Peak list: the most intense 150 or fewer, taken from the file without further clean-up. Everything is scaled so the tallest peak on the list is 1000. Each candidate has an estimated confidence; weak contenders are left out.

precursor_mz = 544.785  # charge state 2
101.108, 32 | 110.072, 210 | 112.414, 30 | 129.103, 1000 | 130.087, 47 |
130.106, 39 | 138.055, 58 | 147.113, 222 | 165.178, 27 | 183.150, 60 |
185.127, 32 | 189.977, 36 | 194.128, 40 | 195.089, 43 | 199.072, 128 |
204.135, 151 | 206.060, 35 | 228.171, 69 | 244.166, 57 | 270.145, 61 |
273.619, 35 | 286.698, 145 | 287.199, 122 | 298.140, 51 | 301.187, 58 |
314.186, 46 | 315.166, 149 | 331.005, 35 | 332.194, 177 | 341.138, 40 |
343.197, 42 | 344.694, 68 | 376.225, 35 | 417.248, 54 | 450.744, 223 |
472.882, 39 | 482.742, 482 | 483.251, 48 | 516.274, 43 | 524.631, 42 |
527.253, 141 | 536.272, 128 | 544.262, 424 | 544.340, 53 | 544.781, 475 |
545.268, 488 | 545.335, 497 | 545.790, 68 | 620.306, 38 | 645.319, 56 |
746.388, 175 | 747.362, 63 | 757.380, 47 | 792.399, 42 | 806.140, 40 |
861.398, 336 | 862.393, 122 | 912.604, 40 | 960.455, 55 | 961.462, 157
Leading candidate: KVDTTPN(deam)QGK
Match probability: 0.99
Other possibilities: n/a
Modified residues: deamidation on N7
Chemical formula: C45H77N13O18
Calculated monoisotopic mass: 1087.5510 Da
Cleavages seen: 7 of 9
Source protein: Ribosome-binding protein 1 (RRBP1, Q9P2E9)
Location: 271-280
Measured neutral mass: 1087.555 Da
Ion assignments: 147.11 y1, 204.14 y2, 332.19 y3, 645.32 y6, 861.40 y8, 960.46 y9, 228.17 b2, 343.20 b3, 757.38 b7, 129.10 y1-H2O, 130.09 y1-NH3, 315.17 y3-NH3, 527.25 y5-NH3, 101.11 a1, 536.27 precursor-NH3++, 544.78 precursor++, 130.11 y1-H2O M+1

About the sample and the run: The sample was obtained from Homo sapiens. Sample conditions: method: Q Exactive, LC-MS/MS. Protease for the digest: trypsin. Note that fragmentation was by HCD.